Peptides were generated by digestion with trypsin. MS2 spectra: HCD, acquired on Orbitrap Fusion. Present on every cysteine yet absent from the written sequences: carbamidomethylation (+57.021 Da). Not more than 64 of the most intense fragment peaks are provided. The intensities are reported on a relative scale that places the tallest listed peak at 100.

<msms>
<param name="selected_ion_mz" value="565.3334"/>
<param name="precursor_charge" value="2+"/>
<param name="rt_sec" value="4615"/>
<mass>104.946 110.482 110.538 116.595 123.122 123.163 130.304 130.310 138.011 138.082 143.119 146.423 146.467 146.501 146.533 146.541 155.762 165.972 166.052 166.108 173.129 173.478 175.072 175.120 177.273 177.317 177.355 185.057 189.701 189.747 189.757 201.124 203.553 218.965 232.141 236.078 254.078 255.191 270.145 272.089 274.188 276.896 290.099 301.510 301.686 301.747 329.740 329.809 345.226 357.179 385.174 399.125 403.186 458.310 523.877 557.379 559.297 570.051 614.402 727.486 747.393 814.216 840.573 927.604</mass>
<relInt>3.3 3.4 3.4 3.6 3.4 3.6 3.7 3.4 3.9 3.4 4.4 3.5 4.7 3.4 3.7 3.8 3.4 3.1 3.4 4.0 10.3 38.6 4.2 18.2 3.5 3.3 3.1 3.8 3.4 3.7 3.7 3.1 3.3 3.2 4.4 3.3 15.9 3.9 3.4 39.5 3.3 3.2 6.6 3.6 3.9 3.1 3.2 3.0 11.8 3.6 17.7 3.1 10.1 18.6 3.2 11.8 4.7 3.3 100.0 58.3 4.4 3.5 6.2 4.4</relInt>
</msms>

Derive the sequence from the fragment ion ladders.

The precursor at m/z 565.3334, charge 2+, has a neutral mass of 1128.652 Da.

From the C-terminus, the y series, with water plus one proton (19.018) as its origin:
y1 175.120: +156.102 = R
y2 274.188: +99.068 = V
y3 345.226: +71.038 = A
y4 458.310: +113.084 = L/I
y5 557.379: +99.069 = V
y6 614.402: +57.023 = G
y7 727.486: +113.084 = L/I
y8 840.573: +113.087 = L/I
y9 927.604: +87.031 = S
Last y ion to whole peptide (MH+): 202.06 = maybe D + S; order not shown

Take a proton (1.007) as the start and read the b series from the N-terminus:
b? 290.099: +289.092 = maybe C(+57.02) + E; order not shown
b? 403.186: +113.087 = L/I

Result: [202.06 Da]SLLGVLAVR, incomplete where a mass is shown. L stands for leucine or isoleucine, which have the same mass.

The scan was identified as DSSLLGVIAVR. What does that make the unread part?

Gap 202.06 -> DS (202.059)
Peptide mass: 1128.650 Da (calculated).

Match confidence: 0.99
Fragment annotation: {"173.129": "SL-CO internal", "175.072": "a2", "175.120": "y1", "185.057": "b2-H2O", "201.124": "SL internal", "272.089": "b3-H2O", "274.188": "y2", "290.099": "b3", "345.226": "y3", "385.174": "b4-H2O", "403.186": "b4", "458.310": "y4", "557.379": "y5", "614.402": "y6", "727.486": "y7", "840.573": "y8", "927.604": "y9"}